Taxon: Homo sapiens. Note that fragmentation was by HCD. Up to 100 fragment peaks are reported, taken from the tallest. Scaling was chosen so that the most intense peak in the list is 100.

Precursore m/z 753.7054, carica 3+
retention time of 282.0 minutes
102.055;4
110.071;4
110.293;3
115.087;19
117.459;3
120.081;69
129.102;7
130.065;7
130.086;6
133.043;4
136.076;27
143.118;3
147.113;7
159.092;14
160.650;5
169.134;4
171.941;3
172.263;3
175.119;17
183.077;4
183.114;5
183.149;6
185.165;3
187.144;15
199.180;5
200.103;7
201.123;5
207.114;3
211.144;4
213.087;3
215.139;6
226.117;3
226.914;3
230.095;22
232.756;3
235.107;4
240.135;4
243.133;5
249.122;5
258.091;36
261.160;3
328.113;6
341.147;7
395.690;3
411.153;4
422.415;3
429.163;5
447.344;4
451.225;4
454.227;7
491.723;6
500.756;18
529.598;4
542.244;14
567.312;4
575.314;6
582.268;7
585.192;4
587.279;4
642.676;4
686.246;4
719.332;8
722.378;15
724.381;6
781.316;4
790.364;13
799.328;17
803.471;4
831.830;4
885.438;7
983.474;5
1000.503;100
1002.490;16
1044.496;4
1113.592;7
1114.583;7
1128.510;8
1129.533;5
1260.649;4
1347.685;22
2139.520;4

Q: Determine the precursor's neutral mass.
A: By the relation M = (m/z − 1.00728) × 3, M is 2258.094 Da.

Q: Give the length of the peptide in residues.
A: Residue count: 19.

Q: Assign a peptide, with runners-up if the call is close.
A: PC[Carbamidomethyl]PDDTLISFLPLAHMFER - 0.99

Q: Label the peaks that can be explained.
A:
| m/z | ion |
|---|---|
| 175.119 | y1 +R |
| 451.225 | y3 +FE |
| 226.117 | y3^2 |
| 582.268 | y4 +M |
| 719.332 | y5 +H |
| 790.364 | y6 +A |
| 395.690 | y6^2 |
| 1000.503 | y8 +PL |
| 500.756 | y8^2 |
| 1113.592 | y9 +L |
| 1260.649 | y10 +F |
| 1347.685 | y11 +S |
| 258.091 | b2 +PC[Carbamidomethyl] |
| 585.192 | b5 +PDD |
| 686.246 | b6 +T |
| 799.328 | b7 +L |
| 885.438 | y7-18 |
| 983.474 | y8-17 |
| 722.378 | y12-17^2 |
| 781.316 | b7-18 |
| 1128.510 | b10-18 |
| 230.095 | a2 |
| 183.114 | internal IS-18 |
| 183.149 | internal LP-28 |
| 187.144 | internal TL-28 |
| 201.123 | internal IS |
| 207.114 | internal SF-28 |
| 211.144 | internal LP |
| 213.087 | internal PD |
| 215.139 | internal TL |
| 235.107 | internal SF |
| 261.160 | internal FL |
| 328.113 | internal PDD |
| 429.163 | internal PDDT |
| 542.244 | internal PDDTL |
| 102.055 | E immonium |
| 110.071 | H immonium |
| 120.081 | F immonium |
| 133.043 | C(cam) immonium |

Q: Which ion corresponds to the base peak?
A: That's y8 at m/z 1000.503, in other words the last 8 residues (PLAHMFER), charge 1+.